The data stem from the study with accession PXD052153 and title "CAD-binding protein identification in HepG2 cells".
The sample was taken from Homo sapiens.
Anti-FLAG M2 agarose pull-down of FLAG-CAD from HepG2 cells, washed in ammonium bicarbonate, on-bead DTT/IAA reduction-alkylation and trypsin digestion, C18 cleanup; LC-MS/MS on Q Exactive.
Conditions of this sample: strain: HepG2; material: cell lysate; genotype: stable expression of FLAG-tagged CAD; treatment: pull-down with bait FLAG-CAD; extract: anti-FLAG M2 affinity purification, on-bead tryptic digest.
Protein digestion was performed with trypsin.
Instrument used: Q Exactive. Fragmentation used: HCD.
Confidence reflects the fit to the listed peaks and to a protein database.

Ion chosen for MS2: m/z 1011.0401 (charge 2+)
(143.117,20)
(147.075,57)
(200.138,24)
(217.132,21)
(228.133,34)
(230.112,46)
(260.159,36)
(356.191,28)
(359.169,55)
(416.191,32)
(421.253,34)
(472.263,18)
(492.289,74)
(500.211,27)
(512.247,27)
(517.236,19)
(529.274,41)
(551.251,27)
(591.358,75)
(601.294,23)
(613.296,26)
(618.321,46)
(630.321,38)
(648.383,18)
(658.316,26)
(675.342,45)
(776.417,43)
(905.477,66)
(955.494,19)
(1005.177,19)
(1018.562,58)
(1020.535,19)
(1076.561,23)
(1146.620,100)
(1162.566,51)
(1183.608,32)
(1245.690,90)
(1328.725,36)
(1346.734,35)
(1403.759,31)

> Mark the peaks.
y1 (147.075), y2 (260.159), y5 (618.321), y6 (675.342), b4 (421.253), b5 (492.289), b6 (591.358), b7 (648.383), b9 (905.477), b10 (1018.562), b11 (1146.620), b12 (1245.690), b13 (1346.734), b14 (1403.759), y3-H2O (356.191), y5-NH3 (601.294), y6-NH3 (658.316), b13-H2O (1328.725), internal QV-CO (200.138), internal QV (228.133), internal PFN (359.169), internal GPFN (416.191)

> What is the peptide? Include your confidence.
AIVHAVGQELQVTGPFNLQ [very high, 99%]

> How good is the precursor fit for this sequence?
Theory gives m/z 1011.0444; the error is then -4.2 ppm.